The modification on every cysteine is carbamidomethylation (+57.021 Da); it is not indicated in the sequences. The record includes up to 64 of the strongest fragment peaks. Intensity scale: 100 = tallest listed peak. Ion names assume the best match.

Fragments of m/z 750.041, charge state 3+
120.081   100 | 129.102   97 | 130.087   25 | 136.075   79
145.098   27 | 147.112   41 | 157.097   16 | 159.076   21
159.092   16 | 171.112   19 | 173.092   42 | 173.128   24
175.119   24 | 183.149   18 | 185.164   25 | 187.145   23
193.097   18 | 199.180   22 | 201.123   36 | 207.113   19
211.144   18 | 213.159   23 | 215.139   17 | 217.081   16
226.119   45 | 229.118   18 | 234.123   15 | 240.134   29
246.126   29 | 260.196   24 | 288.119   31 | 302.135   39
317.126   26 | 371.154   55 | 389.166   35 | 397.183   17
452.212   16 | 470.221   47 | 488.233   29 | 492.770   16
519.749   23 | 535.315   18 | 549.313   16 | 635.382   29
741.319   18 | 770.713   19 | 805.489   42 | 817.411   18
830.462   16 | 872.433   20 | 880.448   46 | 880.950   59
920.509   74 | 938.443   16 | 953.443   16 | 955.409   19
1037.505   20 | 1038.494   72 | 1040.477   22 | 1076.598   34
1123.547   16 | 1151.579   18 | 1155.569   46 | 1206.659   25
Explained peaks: imm F (120.081), y1-H2O (129.102), y1-NH3 (130.087), a2 (145.098), y1 (147.112), b2 (173.092), y3²⁺ (187.145), y2 (260.196), b3 (288.119), b4-H2O (371.154), b4 (389.166), int PQGN (397.183), b5-H2O (470.221), b5 (488.233), y5 (635.382), y7 (805.489), y17²⁺ (880.448), y17²⁺ isotope (880.950), y8 (920.509), b10-H2O (953.443), y10 (1076.598)
Candidate peptides: {"TADTVPQGNSAEGVDGIFDIIK via the M+1 peak": 0.85}
Monoisotopic mass: 2246.1067 Da | Precursor neutral mass: 2247.101 Da (M+1 peak) | Order not shown by the fragments: T1-A2, P6-E12, G13-V14, G16-I17, F18-D19

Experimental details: Digested with trypsin. Fragmented using HCD.